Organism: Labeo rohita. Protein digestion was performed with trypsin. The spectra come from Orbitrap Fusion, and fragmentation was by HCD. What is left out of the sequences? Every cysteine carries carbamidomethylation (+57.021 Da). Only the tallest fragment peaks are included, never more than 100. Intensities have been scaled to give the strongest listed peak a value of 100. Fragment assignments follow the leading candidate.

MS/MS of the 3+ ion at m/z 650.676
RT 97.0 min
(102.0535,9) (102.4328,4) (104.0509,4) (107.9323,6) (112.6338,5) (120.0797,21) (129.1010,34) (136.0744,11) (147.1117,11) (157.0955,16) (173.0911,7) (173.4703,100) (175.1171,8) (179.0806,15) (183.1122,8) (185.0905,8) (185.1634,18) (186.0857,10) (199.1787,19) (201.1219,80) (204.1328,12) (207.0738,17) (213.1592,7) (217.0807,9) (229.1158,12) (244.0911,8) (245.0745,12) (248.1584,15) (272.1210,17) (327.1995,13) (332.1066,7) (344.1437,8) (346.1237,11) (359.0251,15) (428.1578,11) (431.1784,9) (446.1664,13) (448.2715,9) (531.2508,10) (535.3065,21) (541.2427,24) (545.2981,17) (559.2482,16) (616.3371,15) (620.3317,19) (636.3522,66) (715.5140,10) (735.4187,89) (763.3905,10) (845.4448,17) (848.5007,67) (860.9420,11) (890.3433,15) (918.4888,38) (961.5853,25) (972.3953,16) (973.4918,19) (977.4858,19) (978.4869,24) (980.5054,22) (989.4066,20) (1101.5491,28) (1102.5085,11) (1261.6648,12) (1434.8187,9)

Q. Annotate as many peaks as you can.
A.
y1	147.11
y2	248.16
y4	448.27
y5	535.31
y6	636.35
y7	735.42
y8	848.50
y9	961.59
b4	446.17
b5	559.25
b8	890.34
b9	989.41
b10	1102.51
y1-H2O	129.10
b4-H2O	428.16
b5-H2O	541.24
b9-NH3	972.40
a1	102.05
SED internal	332.11
EDV internal	344.14
M immonium	104.05

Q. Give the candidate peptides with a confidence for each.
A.
1. EMANISEDVIIVTSSLTK 0.99

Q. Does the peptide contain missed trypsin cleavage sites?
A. The peptide contains none.